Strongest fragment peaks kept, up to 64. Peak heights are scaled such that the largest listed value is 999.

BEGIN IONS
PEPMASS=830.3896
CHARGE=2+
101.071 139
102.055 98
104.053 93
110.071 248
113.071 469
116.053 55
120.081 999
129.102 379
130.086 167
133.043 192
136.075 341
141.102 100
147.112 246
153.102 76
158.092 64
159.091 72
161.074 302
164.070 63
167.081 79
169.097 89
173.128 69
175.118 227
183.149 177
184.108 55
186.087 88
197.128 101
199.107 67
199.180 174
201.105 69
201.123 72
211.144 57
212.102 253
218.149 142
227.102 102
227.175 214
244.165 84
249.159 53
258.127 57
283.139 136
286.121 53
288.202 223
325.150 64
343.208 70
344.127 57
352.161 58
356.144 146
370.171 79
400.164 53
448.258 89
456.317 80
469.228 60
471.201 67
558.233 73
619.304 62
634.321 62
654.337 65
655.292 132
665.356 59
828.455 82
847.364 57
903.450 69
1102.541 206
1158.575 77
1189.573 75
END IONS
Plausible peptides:
- [Carbamidomethyl]-MPNASPEELADMVAK (prob. 0.70)
Observed mass: 1658.765 Da
Matched peaks:
102.06: imm(E)
104.05: imm(M)
129.10: y1-H2O
130.09: y1-NH3
147.11: y1
161.07: a1
201.12: y2-NH3
218.15: y2
258.13: a2
283.14: int. PNA
286.12: b2
356.14: int. PEE
370.17: int. PNAS
400.16: b3
448.26: y4
469.23: int. PEEL
471.20: b4
558.23: b5
634.32: y6
655.29: int. PEELAD
1102.54: y10
1189.57: y11

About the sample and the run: Sample origin: Rattus norvegicus. The sample: method: nanoLC-MS/MS, data-dependent acquisition, label-free. Proteolytic enzyme: trypsin.